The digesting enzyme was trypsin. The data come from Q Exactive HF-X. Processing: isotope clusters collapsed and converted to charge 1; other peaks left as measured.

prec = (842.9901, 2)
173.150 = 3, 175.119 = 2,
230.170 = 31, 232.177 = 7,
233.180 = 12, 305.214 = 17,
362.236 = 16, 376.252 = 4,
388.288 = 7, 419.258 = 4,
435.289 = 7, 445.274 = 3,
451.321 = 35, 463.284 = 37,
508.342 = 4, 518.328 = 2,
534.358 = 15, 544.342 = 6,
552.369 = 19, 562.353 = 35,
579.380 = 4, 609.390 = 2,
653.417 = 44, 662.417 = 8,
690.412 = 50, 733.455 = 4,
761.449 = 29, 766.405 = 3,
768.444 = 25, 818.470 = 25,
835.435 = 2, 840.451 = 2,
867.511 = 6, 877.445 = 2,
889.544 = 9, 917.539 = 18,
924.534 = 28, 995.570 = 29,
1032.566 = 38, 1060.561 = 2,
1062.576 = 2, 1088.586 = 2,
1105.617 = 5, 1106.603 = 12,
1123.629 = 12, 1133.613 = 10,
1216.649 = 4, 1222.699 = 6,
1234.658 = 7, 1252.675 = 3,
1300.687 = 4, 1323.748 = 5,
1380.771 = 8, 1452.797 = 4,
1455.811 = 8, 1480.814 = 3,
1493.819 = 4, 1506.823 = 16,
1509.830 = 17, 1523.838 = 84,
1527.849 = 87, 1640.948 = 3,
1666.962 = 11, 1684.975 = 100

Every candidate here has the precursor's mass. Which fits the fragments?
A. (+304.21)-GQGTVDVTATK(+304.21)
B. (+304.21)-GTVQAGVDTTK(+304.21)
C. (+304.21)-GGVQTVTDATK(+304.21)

B, sequence (+304.21)-GTVQAGVDTTK(+304.21).

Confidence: 0.99
Identified fragments: precursor at 1684.975; b4 at 690.412; y3 at 653.417; b8 at 1032.566; b2 at 463.284; b3 at 562.353; y1 at 451.321; b5 at 761.449; y7 at 995.570; y6 at 924.534; y4 at 768.444; b6 at 818.470; y2 at 552.369; b7 at 917.539; tag ion at 305.214; b1 at 362.236; a3 at 534.358; y8 at 1123.629; y8-NH3 at 1106.603; b9 at 1133.613; a7 at 889.544; a4 at 662.417; a2 at 435.289; b10 at 1234.658; b3-H2O at 544.342; y9 at 1222.699; y5 at 867.511; y10 at 1323.748; y8-H2O at 1105.617; a5 at 733.455; b10-H2O at 1216.649; b2-H2O at 445.274